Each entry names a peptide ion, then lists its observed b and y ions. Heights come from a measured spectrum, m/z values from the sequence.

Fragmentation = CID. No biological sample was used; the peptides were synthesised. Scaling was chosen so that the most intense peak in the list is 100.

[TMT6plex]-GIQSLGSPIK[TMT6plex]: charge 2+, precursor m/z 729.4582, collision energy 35
1) 287.192 = 14 [b1]
2) 376.276 = 58 [y1]
3) 400.276 = 27 [b2]
4) 489.360 = 5 [y2]
5) 528.334 = 37 [b3]
6) 529.824 = 5 [y8^2]
7) 586.413 = 100 [y3]
8) 615.366 = 48 [b4]
9) 673.445 = 24 [y4]
10) 785.472 = 27 [b6]
11) 843.550 = 21 [y6]
12) 872.504 = 61 [b7]
13) 930.582 = 37 [y7]
14) 969.557 = 3 [b8]
15) 1058.641 = 23 [y8]
16) 1082.641 = 34 [b9]
17) 1171.725 = 4 [y9]

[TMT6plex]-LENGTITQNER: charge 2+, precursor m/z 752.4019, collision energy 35
1) 304.162 = 3 [y2]
2) 324.159 = 1 [y5^2]
3) 343.254 = 36 [b1]
4) 418.204 = 5 [y3]
5) 459.736 = 2 [y8^2]
6) 472.297 = 59 [b2]
7) 546.263 = 9 [y4]
8) 586.340 = 30 [b3]
9) 643.361 = 17 [b4]
10) 647.311 = 30 [y5]
11) 744.409 = 100 [b5]
12) 760.395 = 10 [y6]
13) 857.493 = 61 [b6]
14) 861.442 = 11 [y7]
15) 918.464 = 47 [y8]
16) 958.541 = 29 [b7]
17) 1032.507 = 72 [y9]
18) 1086.599 = 22 [b8]
19) 1161.549 = 58 [y10]
20) 1200.642 = 13 [b9]
21) 1329.685 = 44 [b10]

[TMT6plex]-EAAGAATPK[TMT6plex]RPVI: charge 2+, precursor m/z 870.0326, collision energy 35
1) 359.213 = 14 [b1]
2) 430.250 = 45 [b2]
3) 469.821 = 4 [y6^2]
4) 484.324 = 6 [y4]
5) 501.287 = 35 [b3]
6) 555.863 = 4 [y8^2]
7) 558.308 = 35 [b4]
8) 591.382 = 2 [y9^2]
9) 619.893 = 10 [y10^2]
10) 628.374 = 8 [b9^2]
11) 629.346 = 47 [b5]
12) 655.411 = 37 [y11^2]
13) 690.930 = 33 [y12^2]
14) 700.383 = 53 [b6]
15) 706.425 = 84 [b10^2]
16) 754.951 = 22 [b11^2]
17) 801.430 = 41 [b7]
18) 804.485 = 100 [b12^2]
19) 841.582 = 2 [y5]
20) 938.635 = 86 [y6]
21) 1039.682 = 45 [y7]
22) 1110.720 = 33 [y8]
23) 1181.757 = 10 [y9]
24) 1238.778 = 41 [y10]
25) 1255.741 = 10 [b9]
26) 1309.815 = 31 [y11]
27) 1380.852 = 16 [y12]
28) 1508.895 = 2 [b11]

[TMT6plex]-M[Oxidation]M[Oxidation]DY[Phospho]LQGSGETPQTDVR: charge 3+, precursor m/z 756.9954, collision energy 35
1) 274.187 = 9 [y2]
2) 358.190 = 9 [y6^2]
3) 377.206 = 4 [b1]
4) 389.214 = 5 [y3]
5) 408.714 = 8 [y7^2]
6) 473.235 = 41 [y8^2]
7) 490.262 = 10 [y4]
8) 501.746 = 3 [y9^2]
9) 524.241 = 4 [b2]
10) 545.262 = 12 [y10^2]
11) 573.773 = 7 [y11^2]
12) 618.321 = 10 [y5]
13) 637.802 = 10 [y12^2]
14) 639.268 = 13 [b3]
15) 694.344 = 25 [y13^2]
16) 715.373 = 100 [y6]
17) 815.859 = 3 [y14^2]
18) 816.421 = 36 [y7]
19) 873.373 = 2 [y15^2]
20) 882.298 = 18 [b4]
21) 945.464 = 9 [y8]
22) 946.890 = 10 [y16^2]
23) 995.382 = 12 [b5]
24) 1002.485 = 21 [y9]
25) 1089.517 = 5 [y10]
26) 1123.440 = 23 [b6]
27) 1146.539 = 9 [y11]
28) 1180.462 = 6 [b7]
29) 1267.494 = 6 [b8]
30) 1274.597 = 1 [y12]
31) 1324.515 = 2 [b9]
32) 1453.558 = 3 [b10]
33) 1554.605 = 3 [b11]

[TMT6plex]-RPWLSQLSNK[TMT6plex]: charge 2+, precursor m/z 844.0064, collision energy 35
1) 376.276 = 19 [y1]
2) 386.271 = 31 [b1]
3) 490.319 = 5 [y2]
4) 577.351 = 17 [y3]
5) 651.374 = 5 [y9^2]
6) 656.372 = 5 [b9^2]
7) 690.435 = 10 [y4]
8) 782.487 = 7 [b4]
9) 818.493 = 5 [y5]
10) 869.519 = 2 [b5]
11) 905.525 = 17 [y6]
12) 997.578 = 5 [b6]
13) 1018.609 = 10 [y7]
14) 1110.662 = 10 [b7]
15) 1197.694 = 7 [b8]
16) 1301.741 = 100 [y9]
17) 1311.737 = 14 [b9]

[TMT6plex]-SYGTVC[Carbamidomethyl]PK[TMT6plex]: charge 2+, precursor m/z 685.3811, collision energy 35
1) 317.202 = 22 [b1]
2) 376.276 = 27 [y1]
3) 473.328 = 100 [y2]
4) 480.266 = 18 [b2]
5) 537.287 = 16 [b3]
6) 633.359 = 55 [y3]
7) 638.335 = 42 [b4]
8) 732.428 = 20 [y4]
9) 737.403 = 41 [b5]
10) 833.475 = 13 [y5]
11) 890.497 = 35 [y6]
12) 897.434 = 54 [b6]
13) 994.487 = 1 [b7]
14) 1053.560 = 24 [y7]